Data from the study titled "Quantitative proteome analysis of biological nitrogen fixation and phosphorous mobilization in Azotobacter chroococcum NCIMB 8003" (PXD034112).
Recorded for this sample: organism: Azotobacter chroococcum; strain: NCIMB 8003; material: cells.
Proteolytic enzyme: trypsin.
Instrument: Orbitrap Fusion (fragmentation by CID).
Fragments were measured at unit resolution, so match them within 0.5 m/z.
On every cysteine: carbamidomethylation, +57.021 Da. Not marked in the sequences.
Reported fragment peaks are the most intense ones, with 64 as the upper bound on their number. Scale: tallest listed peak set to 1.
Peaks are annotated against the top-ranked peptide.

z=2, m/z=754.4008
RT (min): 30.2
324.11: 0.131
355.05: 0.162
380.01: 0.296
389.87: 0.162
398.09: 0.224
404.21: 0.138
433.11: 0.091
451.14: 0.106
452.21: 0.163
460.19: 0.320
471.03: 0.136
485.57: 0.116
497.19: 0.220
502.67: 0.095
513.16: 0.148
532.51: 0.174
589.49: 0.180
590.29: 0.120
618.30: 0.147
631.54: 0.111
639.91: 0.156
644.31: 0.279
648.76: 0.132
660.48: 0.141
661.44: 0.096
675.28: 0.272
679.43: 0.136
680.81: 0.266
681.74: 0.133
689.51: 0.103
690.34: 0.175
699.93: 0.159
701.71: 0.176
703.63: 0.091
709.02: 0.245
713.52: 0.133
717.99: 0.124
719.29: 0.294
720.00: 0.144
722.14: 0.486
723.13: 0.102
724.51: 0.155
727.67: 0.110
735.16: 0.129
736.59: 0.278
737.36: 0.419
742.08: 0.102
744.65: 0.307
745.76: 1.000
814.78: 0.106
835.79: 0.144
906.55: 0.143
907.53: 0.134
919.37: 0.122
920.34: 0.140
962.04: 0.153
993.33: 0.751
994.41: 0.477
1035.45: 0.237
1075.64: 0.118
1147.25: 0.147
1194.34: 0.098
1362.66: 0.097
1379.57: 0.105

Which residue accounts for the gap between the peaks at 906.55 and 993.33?
That is a gap of 86.78, so it matches serine (S) (residue mass 87.03).

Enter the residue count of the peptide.
Number of residues: 14.

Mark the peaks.
| m/z | ion |
|---|---|
| 460.19 | y4 |
| 660.48 | y6 |
| 906.55 | y8 |
| 993.33 | y9 |
| 919.37 | b9 |
| 398.09 | b4-H2O |
| 497.19 | b5-H2O or y9 2+ |
| 994.41 | y9 isotope |

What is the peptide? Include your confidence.
  EGQTVSFVAEKGQK (0.99)

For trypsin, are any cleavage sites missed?
1 in total, after K11.

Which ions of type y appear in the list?
y4, y6, y8 and y9.

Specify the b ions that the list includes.
b9.

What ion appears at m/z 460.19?
Identity of m/z 460.19: y4 - the last 4 residues (KGQK), charge 1+.